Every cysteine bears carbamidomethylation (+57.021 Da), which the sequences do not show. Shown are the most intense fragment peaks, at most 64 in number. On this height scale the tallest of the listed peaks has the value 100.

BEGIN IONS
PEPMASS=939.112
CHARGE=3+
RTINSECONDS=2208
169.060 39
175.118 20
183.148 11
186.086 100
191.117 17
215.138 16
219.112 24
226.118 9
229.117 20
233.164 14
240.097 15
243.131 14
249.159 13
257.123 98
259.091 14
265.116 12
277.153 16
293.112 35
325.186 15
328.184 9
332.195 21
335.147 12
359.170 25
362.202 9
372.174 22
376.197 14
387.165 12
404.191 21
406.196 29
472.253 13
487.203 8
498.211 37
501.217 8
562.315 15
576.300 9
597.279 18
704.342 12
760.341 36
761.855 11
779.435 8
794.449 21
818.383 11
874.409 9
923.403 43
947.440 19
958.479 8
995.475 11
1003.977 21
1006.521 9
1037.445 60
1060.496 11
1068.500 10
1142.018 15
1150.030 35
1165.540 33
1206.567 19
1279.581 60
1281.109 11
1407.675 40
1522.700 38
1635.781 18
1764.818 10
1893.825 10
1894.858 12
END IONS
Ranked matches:
  GQAFIYEIEELDKNKNYYVYCR 0.99
PTMs: only the fixed ones | Formula: C128H187N31O39S | Theoretical neutral mass: 2814.3323 Da | Share of listed intensity explained: 82% | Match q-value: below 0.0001 | Order taken from the database: G1-Q2
Peak labels:
ion	m/z
y1 +R	175.118
y2 +C	335.147
y3 +Y	498.211
y4 +V	597.279
y5 +Y	760.341
y6 +Y	923.403
y7 +N	1037.445
y8 +K	1165.540
y9 +N	1279.581
y10 +K	1407.675
y10(2+)	704.342
y11 +D	1522.700
y11(2+)	761.855
y12 +L	1635.781
y13 +E	1764.818
y14(2+) +E	947.440
y15(2+) +I	1003.977
y16(2+) +E	1068.500
y17(2+) +Y	1150.030
y18(2+) +I	1206.567
b2 +GQ	186.086
b3 +A	257.123
b4 +F	404.191
y13-NH3(2+)	874.409
y15-NH3(2+)	995.475
b2-NH3	169.060
b3-NH3	240.097
b4-NH3	387.165
a4	376.197
internal-AF-CO	191.117
internal-EI-CO	215.138
internal-AF	219.112
internal-LD	229.117
internal-EI	243.131
internal-IY-CO	249.159
internal-EE	259.091
internal-YE-CO	265.116
internal-IY	277.153
internal-YE	293.112
internal-AFI	332.195
internal-EIE	372.174
internal-IYE	406.196
internal-EELD	487.203
internal-EIEE	501.217

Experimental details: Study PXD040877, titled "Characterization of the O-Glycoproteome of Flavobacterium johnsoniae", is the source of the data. Taxonomy: Flavobacterium johnsoniae UW101. The peptides result from digestion with trypsin. Measured on Orbitrap Fusion Lumos.